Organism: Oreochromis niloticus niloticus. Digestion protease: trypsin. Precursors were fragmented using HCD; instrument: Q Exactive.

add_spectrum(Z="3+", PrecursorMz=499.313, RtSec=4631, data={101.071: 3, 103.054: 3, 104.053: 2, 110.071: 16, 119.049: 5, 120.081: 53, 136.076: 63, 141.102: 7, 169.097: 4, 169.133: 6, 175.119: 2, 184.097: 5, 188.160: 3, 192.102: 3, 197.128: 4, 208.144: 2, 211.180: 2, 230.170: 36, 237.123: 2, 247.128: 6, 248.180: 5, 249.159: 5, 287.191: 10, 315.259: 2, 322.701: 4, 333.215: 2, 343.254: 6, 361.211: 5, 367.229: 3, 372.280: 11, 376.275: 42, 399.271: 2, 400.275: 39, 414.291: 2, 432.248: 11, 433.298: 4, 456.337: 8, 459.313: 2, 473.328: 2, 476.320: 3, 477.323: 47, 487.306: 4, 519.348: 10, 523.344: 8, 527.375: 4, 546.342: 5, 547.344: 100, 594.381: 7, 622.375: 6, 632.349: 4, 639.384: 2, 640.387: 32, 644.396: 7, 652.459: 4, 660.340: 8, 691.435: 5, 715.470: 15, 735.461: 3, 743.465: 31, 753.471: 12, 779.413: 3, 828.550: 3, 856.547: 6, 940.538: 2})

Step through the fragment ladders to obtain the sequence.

The precursor m/z of 499.313 at charge 3+ translates to a neutral mass of 1494.917 Da.

In the y series, reading runs from the C-terminus and begins at water plus a proton (19.018):
y1 376.275: +357.257 = K(+229.16)
y2 477.323: +101.048 = T
y3 640.387: +163.064 = Y
y4 753.471: +113.084 = L/I
The whole peptide (MH+) lies 742.45 above the last y ion, matching unidentified residues

b series from the N-terminal end, starting value H+ (1.007):
b1 287.191: +286.184 = G with the terminal +229.16
b2 400.275: +113.084 = L/I
b3 547.344: +147.069 = F
b4 644.396: +97.052 = P
b5 743.465: +99.069 = V
b6 856.547: +113.082 = L/I
Delta mass, final b ion to full peptide (MH+ minus water): 621.37 = unidentified residues

The spectrum is assigned to [TMT6plex]-GIFPVLYTK[TMT6plex], calculated mass 1494.922 Da. Note that the steps do not separate L from I.

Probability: 99%
Annotated peaks: 547.34 b3 | 136.08 immonium Y | 120.08 immonium F | 477.32 y2 | 376.28 y1 | 400.28 b2 | 230.17 whole tag | 640.39 y3 | 743.47 b5 | 715.47 a5 | 753.47 y4 | 372.28 a2 | 519.35 a3 | 287.19 b1 | 644.40 b4 | 169.13 internal PV-28 | 856.55 b6 | 622.38 y3-18 | 197.13 internal PV | 828.55 a6 | 735.46 y4-18 | 459.31 y2-18